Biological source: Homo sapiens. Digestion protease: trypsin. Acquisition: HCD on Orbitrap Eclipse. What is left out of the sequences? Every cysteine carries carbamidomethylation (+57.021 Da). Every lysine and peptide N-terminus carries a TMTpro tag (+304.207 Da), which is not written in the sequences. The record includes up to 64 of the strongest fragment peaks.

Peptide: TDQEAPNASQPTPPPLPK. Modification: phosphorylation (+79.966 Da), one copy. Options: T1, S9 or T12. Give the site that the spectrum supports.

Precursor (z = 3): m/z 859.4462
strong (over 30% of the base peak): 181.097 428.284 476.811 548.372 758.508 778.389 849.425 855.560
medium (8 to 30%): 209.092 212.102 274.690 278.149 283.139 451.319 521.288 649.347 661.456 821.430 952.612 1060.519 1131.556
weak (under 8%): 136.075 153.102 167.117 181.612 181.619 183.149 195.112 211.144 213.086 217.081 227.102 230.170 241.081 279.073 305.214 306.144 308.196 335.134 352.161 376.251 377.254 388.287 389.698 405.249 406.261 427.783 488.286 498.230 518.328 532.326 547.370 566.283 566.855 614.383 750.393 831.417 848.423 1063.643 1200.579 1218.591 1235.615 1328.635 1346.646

A modification at T12 accounts for b9 at 1218.591 and b10 at 1346.646, whereas one at S9 does not. Placement on T12 fits b2 at 521.288, b4 at 778.389 and b5 at 849.425; placement on T1 does not. It sits on T12: TDQEAPNASQPT[Phospho]PPPLPK.

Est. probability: 99%
Peak labels: 548.372: y2, 849.425: b5, 428.284: y5(2+), 855.560: y5, 778.389: b4, 476.811: y6(2+), 758.508: y4, 521.288: b2, 451.319: y1, 952.612: y6, 212.102: PN internal, 649.347: b3, 283.139: APN internal, 1060.519: b7, 274.690: y2(2+), 661.456: y3, 1131.556: b8, 821.430: a5, 183.149: PL-CO internal, 405.249: PPPL internal, 750.393: y11-NH3(2+), 1346.646: b10, 308.196: PPL internal, 305.214: tag ion, 195.112: PP internal, 406.261: b1, 1218.591: b9, 1200.579: b9-H2O, 211.144: PL internal, 1328.635: b10-H2O, 279.073: PT[Phospho] internal, 167.117: PP-CO internal, 518.328: y7-H3PO4(2+), 831.417: b5-H2O, 498.230: PNASQ internal, 566.855: y8-H3PO4(2+)